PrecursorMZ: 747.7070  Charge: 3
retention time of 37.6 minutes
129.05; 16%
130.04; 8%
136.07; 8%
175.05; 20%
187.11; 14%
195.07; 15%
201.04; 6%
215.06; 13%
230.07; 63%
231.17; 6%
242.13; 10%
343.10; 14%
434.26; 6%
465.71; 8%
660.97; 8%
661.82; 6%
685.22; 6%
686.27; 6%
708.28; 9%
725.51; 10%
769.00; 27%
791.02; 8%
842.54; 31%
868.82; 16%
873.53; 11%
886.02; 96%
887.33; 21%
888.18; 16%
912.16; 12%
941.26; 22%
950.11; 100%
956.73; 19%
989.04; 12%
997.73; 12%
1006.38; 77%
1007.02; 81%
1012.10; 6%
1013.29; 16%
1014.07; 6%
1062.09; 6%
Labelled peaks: 175.05 is y1 +R, 434.26 is y3 +MK, 465.71 is y7(2+), 725.51 is y11(2+), 769.00 is y12(2+) +S, 842.54 is y13(2+) +F, 886.02 is y14(2+) +S, 950.11 is y15(2+) +Q, 1006.38 is y16(2+) +L, 230.07 is b2 +TQ, 343.10 is b3 +L, 941.26 is y15-18(2+) or y15-17(2+), 136.07 is Y immonium
Best match: TQLQSFSQYVENRPEMKR, probability 99%
Chemical formula: C96H153N29O31S
Monoisotopic mass: 2240.1008 Da
Matched intensity: 57%
Bonds covered: 9 of 17
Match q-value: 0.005
Taxon: Mus musculus
Stretches of unproven order: T1-Q2, Q8-E11, N12-E15, M16-K17

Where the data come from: Source organism: Mus musculus. Recorded for this sample: strain: Swiss; material: brain synaptic membrane fraction; time: postnatal day 15; extract: co-immunoprecipitation, on-bead tryptic digest. The protein sample was treated with trypsin for digestion. Spectra were acquired by HCD fragmentation; the instrument was Orbitrap Fusion. Fragment tolerance: 0.5 m/z.